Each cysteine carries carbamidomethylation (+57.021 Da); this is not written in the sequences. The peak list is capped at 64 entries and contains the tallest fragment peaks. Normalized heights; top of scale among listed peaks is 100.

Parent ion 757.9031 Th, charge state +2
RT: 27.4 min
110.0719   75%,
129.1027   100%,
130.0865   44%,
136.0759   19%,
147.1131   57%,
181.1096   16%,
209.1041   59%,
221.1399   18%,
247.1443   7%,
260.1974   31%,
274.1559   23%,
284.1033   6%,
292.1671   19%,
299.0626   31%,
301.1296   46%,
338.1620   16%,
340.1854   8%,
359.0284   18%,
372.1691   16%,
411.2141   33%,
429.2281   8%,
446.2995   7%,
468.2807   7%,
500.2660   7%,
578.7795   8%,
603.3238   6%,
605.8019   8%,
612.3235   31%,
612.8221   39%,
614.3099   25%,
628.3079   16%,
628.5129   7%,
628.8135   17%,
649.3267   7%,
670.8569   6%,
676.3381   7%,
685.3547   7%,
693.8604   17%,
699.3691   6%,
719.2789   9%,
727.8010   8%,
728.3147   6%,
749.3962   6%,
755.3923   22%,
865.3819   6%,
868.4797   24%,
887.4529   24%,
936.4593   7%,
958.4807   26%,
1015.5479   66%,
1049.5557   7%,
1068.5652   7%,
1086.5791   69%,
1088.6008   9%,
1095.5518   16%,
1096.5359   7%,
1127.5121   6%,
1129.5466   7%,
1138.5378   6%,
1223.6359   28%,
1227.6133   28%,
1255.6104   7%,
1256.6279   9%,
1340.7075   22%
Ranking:
1) KYHAFLASESVIK plus a sodium ion in place of a proton (+21.982 Da), site not determined, probability 0.90
From protein: Large ribosomal subunit protein uL1z (RPL10AA, Q8VZB9) | Position in protein: 105-117
Peak annotations:
129.1027: y1-H2O
110.0719: immonium H
1086.5791: y10
1015.5479: y9
209.1041: int(HA)
147.1131: y1
301.1296: int(YH)
130.0865: y1-NH3
612.8221: y11^2 isotope
411.2141: b3-H2O
612.3235: y11^2
260.1974: y2
1227.6133: a11
1223.6359: y11
868.4797: y8
274.1559: b2-H2O
755.3923: y7
292.1671: b2
136.0759: immonium Y
693.8604: y12^2
628.8135: b11^2 isotope
372.1691: int(YHA)
181.1096: int(HA-CO)
628.3079: b11^2
429.2281: b3
578.7795: b10^2
500.2660: b4
1255.6104: b11
446.2995: y4
676.3381: b12-NH3^2
1068.5652: y10-H2O
685.3547: y12-NH3^2
1138.5378: b10-H2O
603.3238: y11-H2O^2
749.3962: precursor-NH3^2

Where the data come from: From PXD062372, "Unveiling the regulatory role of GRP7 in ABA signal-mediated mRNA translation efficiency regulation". The sample is from Arabidopsis thaliana. Sample details: material: seedlings, 3 days old; strain: Col-0; genotype: pACTIN2::FLAG-eL18y transgenic; extract: anti-FLAG immunoprecipitate; method: in-gel digest, nanoLC-MS/MS Q Exactive. The protein sample was treated with trypsin for digestion. Fragmentation was done with HCD.